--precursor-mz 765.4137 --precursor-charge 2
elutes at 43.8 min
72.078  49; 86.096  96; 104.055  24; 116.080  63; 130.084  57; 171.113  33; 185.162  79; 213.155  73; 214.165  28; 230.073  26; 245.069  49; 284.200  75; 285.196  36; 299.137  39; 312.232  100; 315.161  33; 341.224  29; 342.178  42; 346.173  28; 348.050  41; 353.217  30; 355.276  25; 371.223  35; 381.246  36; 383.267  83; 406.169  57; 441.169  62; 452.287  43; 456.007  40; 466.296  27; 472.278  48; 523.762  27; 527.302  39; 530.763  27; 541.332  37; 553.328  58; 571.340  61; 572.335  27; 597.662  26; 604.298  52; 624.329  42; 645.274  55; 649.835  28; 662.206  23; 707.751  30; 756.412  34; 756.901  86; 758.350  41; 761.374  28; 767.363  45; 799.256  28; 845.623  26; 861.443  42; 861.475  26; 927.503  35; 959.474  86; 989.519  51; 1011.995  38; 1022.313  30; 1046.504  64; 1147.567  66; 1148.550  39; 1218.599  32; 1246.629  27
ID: VAIVTGGASGIGEATAR
How sure: probable, 90%
Chemical formula: C64H112N20O23; Mass error: -5.3 ppm; Bonds covered: 8 of 16; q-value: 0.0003; Protein: Momilactone A synthase (L484_010100, W9SZB8); Residues whose order the peaks leave open: V1-A2, G7-A8, G10-I11, G12-R17
Ions assigned: 86.096 = imm(L/I); 756.901 = prec-17^2; 383.267 = b4; 284.200 = b3; 1147.567 = y13; 1046.504 = y12; 604.298 = y6; 989.519 = y11; 72.078 = imm(V); 861.443 = y9; 541.332 = b6; 756.412 = b9; 171.113 = b2; 1246.629 = y14; 466.296 = b5-18; 523.762 = y12^2

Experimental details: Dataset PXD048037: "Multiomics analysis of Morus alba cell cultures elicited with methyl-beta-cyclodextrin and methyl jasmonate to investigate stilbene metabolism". Derived from Morus alba. The sample: material: suspension culture cells; extract: total protein, phenol extraction, tryptic digest. Digested with trypsin. Fragmentation was carried out by CID, with 6550 iFunnel Q-TOF LC/MS as the instrument.